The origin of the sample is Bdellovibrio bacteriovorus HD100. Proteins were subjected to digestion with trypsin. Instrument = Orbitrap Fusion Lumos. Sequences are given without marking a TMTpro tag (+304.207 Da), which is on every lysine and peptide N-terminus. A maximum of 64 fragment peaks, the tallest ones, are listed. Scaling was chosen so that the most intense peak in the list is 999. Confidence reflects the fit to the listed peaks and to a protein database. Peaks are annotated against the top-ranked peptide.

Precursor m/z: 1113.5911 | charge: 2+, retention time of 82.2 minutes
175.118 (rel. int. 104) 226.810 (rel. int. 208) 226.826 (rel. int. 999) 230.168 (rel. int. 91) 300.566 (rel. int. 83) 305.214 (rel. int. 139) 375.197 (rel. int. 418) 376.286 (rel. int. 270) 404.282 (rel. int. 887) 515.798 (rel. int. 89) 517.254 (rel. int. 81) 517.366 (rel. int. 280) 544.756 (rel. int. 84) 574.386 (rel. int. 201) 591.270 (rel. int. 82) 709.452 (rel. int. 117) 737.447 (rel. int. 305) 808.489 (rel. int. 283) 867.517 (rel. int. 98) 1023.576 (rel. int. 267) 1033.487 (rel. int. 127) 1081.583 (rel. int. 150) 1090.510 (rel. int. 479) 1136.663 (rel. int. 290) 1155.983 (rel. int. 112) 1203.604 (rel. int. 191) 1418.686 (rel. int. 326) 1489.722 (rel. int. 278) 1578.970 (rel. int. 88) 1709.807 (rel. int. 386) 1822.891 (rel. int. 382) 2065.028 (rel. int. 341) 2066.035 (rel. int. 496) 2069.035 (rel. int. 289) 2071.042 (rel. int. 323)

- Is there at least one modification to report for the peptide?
  No modifications to list.

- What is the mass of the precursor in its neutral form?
  From (m/z − 1.00728) × 2 we get 2225.168 Da.

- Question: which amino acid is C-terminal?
  It is arginine (R).

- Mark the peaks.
  175.118 is y1 +R; 375.197 is y3 +AE; 591.270 is y5 +TD; 1033.487 is y9; 517.254 is y9 2+; 1090.510 is y10 +G; 1203.604 is y11 +I; 1418.686 is y13 +SQ; 1489.722 is y14 +A; 1709.807 is y16 +GY; 1822.891 is y17 +I; 404.282 is b1 +V; 517.366 is b2 +I; 574.386 is b3 +G; 737.447 is b4 +Y; 808.489 is b5 +A; 1023.576 is b7 +SQ; 1136.663 is b8 +I; 376.286 is a1; 709.452 is a4; 305.214 is intact tag

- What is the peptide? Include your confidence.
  {"VIGYASQIGPMTLTDAER": "99%"}

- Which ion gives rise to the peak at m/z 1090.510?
  m/z 1090.510: y10, the last 10 residues (GPMTLTDAER), charge 1+.

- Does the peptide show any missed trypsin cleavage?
  No, none.